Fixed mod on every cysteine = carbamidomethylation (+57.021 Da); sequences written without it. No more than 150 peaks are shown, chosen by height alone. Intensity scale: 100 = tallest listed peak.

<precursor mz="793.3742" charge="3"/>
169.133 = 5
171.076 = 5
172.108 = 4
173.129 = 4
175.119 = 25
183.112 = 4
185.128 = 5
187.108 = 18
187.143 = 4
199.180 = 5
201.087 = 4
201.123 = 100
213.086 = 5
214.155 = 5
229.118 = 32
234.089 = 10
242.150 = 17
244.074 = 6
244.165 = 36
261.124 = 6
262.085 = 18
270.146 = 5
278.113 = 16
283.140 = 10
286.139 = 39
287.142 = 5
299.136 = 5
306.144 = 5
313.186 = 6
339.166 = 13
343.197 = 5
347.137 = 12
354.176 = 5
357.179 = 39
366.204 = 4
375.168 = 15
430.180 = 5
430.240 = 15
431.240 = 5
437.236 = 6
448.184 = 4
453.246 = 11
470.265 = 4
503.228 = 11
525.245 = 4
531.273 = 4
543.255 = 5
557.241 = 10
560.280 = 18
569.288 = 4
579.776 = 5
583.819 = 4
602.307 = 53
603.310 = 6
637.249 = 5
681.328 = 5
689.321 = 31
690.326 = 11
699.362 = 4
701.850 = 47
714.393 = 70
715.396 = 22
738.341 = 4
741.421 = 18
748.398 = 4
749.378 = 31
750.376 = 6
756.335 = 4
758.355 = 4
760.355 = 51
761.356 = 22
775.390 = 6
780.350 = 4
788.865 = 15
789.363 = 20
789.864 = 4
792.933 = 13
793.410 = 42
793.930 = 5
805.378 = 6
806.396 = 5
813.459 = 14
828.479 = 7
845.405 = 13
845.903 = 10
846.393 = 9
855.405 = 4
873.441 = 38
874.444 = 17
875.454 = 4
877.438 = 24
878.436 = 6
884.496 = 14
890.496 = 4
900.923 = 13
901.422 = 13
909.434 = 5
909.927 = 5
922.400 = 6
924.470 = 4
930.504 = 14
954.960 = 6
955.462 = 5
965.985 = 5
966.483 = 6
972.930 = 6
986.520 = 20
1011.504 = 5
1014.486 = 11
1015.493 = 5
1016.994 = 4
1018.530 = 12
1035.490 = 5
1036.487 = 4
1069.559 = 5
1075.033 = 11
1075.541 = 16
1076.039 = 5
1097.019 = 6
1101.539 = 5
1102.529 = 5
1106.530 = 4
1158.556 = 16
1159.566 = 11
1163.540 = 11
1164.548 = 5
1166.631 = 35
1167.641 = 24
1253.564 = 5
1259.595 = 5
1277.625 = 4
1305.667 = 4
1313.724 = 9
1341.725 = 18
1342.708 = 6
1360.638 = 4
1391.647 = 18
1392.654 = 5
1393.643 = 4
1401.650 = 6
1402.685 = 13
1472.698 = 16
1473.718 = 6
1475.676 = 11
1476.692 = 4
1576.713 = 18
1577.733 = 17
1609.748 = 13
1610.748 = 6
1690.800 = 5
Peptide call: SVCTLQITDTTGSHQFPAMQR
Estimated probability: 0.90
Modifications: only the fixed ones | Matched intensity: 26% | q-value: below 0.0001 | Organism: Mus musculus | Measured neutral mass: 2377.101 Da | Stretches of unproven order: S1-V2, P17-Q20
Annotation:
- 175.119: y1
- 187.108: b2
- 343.197: internal TLQ
- 347.137: b3
- 375.168: internal CTL
- 430.180: b4-H2O
- 448.184: b4
- 503.228: internal CTLQ
- 543.255: b5-H2O
- 579.776: y10²⁺
- 602.307: y5
- 603.310: y5 isotope
- 689.321: b6
- 690.326: b6 isotope
- 738.341: y13²⁺
- 749.378: y6
- 750.376: y6 isotope
- 780.350: y14-NH3²⁺
- 788.865: y14²⁺
- 789.363: y14²⁺ isotope
- 789.864: y14²⁺ 2nd isotope
- 845.405: y15²⁺
- 845.903: y15²⁺ isotope
- 877.438: y7
- 878.436: y7 isotope
- 900.923: y16-NH3²⁺
- 901.422: y16-NH3²⁺ isotope
- 909.434: y16²⁺
- 965.985: y17²⁺
- 966.483: y17²⁺ isotope
- 1014.486: y8
- 1015.493: y8 isotope
- 1101.539: y9
- 1158.556: y10
- 1159.566: y10 isotope
- 1259.595: y11
- 1277.625: b12
- 1360.638: y12
- 1475.676: y13
- 1576.713: y14

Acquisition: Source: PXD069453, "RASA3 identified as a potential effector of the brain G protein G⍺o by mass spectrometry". Sampled organism(s): Mus musculus. Recorded for this sample: material: whole brain lysate immunoprecipitate; treatment: anti-Gαo IP, GDP; dose: 100 µM nucleotide; extract: gel plug in-gel tryptic digest. Protein cleavage by trypsin. The fragmentation method was HCD, and the measurements were made on Q Exactive Plus.